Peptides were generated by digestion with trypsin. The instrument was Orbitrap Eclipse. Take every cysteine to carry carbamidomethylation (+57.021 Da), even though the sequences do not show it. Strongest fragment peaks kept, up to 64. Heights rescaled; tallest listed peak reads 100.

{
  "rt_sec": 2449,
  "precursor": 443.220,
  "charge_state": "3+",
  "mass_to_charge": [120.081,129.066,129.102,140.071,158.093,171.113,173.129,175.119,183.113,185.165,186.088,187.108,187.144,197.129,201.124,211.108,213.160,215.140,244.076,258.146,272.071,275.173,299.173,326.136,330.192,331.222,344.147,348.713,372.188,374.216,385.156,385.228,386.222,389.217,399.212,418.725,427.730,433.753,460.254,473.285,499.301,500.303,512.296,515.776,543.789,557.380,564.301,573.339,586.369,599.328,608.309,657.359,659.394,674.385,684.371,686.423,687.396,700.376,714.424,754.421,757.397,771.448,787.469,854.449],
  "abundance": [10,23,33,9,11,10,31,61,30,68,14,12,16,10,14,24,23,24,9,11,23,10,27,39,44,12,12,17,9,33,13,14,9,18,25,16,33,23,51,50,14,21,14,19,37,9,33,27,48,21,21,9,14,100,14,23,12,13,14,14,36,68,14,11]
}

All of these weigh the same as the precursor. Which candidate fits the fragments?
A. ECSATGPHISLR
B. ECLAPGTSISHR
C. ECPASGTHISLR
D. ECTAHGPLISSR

B, ECLAPGTSISHR. Counting the matched b and y ions gives 1 for A, 8 for B, 1 for C and 2 for D.

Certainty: 0.99
Identified fragments:
175.119 y1
399.212 y3
512.296 y4
599.328 y5
700.376 y6
757.397 y7
854.449 y8
427.730 y8 2+
158.093 y1-NH3
418.725 y8-H2O 2+
272.071 b2-H2O
385.156 b3-H2O
Likely interfering peptide: VLTIANQK, 2+, precursor 443.77. Ions: b2 213.160, y2 275.173, y3 389.217, y4 460.254, y5 573.339, y6 674.385, y7 787.469